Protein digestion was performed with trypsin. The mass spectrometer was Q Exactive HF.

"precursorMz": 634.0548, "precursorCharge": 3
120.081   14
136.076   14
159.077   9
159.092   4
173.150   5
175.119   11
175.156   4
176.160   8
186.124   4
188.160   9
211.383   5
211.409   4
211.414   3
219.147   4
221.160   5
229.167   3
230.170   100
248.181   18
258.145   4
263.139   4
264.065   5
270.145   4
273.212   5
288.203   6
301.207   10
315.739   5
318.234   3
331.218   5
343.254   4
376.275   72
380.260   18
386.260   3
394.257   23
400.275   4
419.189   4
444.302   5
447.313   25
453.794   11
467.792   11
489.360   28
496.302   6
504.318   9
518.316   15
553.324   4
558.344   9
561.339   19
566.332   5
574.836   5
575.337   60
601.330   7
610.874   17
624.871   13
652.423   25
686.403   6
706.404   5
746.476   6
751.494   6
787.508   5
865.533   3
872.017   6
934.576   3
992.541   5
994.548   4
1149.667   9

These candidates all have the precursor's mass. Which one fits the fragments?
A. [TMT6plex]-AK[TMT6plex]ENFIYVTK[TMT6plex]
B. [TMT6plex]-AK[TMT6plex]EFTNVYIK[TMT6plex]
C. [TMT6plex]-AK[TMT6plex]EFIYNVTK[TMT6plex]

B fits best. The counts of b and y ions that match are 4 for A, 15 for B and 6 for C.

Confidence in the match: confident, 99%
Peak identities: immonium F = 120.081, immonium Y = 136.076, tag ion = 230.170, int VY = 263.139, a1 = 273.212, b1 = 301.207, y1 = 376.275, b3²⁺ = 394.257, b4²⁺ = 467.792, y2 = 489.360, b5²⁺ = 518.316, b6-H2O²⁺ = 566.332, b6²⁺ = 575.337, b7²⁺ = 624.871, y3 = 652.423, b8²⁺ = 706.404, y4 = 751.494, b3 = 787.508, y5 = 865.533, b4 = 934.576, b6 = 1149.667